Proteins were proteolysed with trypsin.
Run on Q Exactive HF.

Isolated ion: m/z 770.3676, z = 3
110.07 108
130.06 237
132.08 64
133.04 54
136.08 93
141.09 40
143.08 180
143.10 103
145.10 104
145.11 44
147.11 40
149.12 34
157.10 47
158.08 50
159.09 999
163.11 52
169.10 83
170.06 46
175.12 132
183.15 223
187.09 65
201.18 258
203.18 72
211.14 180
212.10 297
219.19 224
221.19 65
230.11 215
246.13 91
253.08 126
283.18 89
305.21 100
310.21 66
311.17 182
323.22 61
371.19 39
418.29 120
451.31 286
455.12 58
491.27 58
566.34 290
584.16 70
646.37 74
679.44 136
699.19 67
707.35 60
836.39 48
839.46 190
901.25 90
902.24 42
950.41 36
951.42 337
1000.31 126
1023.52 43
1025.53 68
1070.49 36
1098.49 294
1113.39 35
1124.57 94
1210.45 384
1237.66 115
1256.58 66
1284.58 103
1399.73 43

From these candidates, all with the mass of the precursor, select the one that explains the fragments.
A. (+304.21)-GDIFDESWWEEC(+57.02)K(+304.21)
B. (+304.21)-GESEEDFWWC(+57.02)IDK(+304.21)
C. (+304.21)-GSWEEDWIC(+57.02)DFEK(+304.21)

Option B. b and y ions matched: 1 for A, 11 for B and 1 for C.

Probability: 0.99
Peak labels: 133.04 is immonium C(cam); 159.09 is immonium W; 451.31 is y1; 491.27 is b2; 566.34 is y2; 679.44 is y3; 707.35 is b4; 836.39 is b5; 839.46 is y4; 951.42 is b6; 1025.53 is y5; 1070.49 is a7; 1098.49 is b7; 1284.58 is b8